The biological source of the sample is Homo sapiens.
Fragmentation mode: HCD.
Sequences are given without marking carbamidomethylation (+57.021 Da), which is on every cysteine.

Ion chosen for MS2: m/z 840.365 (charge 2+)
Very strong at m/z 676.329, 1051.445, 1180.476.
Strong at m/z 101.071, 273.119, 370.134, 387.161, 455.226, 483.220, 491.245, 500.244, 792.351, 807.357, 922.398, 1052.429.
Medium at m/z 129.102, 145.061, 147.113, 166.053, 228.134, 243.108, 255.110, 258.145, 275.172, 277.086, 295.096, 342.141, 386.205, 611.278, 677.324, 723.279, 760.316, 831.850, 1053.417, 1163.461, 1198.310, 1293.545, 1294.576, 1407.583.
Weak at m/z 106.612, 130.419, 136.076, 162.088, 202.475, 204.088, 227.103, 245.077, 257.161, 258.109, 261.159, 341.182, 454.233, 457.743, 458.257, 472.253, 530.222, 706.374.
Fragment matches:
147.11  y1
275.17  y2
491.25  y4
676.33  y6
807.36  y7
922.40  y8
1051.45  y9
1180.48  y10
1293.55  y11
1407.58  y12
145.06  b2
273.12  b3
387.16  b4
500.24  b5
129.10  y1-H2O
257.16  y2-H2O
258.15  y2-NH3
386.21  y3-H2O
1163.46  y10-NH3
255.11  b3-H2O
370.13  b4-NH3
483.22  b5-NH3
611.28  b6-H2O
472.25  a5
831.85  parent-NH3^2+
228.13  int NL
243.11  int QN
245.08  int ED
258.11  int EQ
101.07  Imm-Q
Top hit: SGQNLEEDMGQSEQK, 99%
PTMs: none | Explained intensity: 73% | From protein: GrpE protein homolog 1, mitochondrial (GRPEL1, Q9HAV7) | Residues: 36-50 | Protein's organism: Homo sapiens | Measured neutral mass: 1678.715 Da